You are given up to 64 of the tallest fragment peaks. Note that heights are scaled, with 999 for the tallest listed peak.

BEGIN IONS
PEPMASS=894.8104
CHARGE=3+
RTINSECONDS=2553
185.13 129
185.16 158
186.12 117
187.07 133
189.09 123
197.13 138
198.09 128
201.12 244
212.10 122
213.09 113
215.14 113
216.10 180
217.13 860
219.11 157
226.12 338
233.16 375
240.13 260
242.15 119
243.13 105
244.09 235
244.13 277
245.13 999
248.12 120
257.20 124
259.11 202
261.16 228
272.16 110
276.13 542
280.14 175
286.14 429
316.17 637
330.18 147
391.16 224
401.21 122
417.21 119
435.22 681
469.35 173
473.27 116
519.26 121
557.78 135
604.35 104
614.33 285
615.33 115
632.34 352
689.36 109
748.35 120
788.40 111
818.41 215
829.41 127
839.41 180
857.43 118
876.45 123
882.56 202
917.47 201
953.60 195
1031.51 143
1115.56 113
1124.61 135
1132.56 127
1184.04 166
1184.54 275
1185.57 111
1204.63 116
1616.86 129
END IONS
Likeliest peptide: FQDKLGEVNTYAGDLQKKLVPFAT
Confidence in the match: probable
Modified residues: none
Molecular formula: C123H192N30O37
Precursor mass error: +1.1 ppm
Share of listed intensity explained: 38%
Bond coverage: 10 of 23
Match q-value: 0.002
From protein: Apolipoprotein A-IV (APOA4, P06727)
Protein positions: 62-85
Observed mass: 2681.409 Da
Peak identities: 244.09 is int. AGD | 259.11 is b2-NH3 | 276.13 is b2 | 286.14 is int. GEV | 316.17 is int. PFA | 391.16 is b3 | 417.21 is y4-H2O | 435.22 is y4 | 469.35 is int. KKLV | 519.26 is b4 | 557.78 is b10-H2O^2 | 604.35 is a5 | 614.33 is b5-H2O | 632.34 is b5 | 689.36 is b6 | 818.41 is b7 | 917.47 is b8 | 1031.51 is b9 | 1124.61 is b20^2 | 1132.56 is b10

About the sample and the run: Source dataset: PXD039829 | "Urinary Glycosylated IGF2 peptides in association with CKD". Taxon: Homo sapiens. Sample conditions: material: urine; method: CE-MS/MS, Orbitrap Velos, positive mode, HCD. Protease treatment was omitted before the peptides were measured.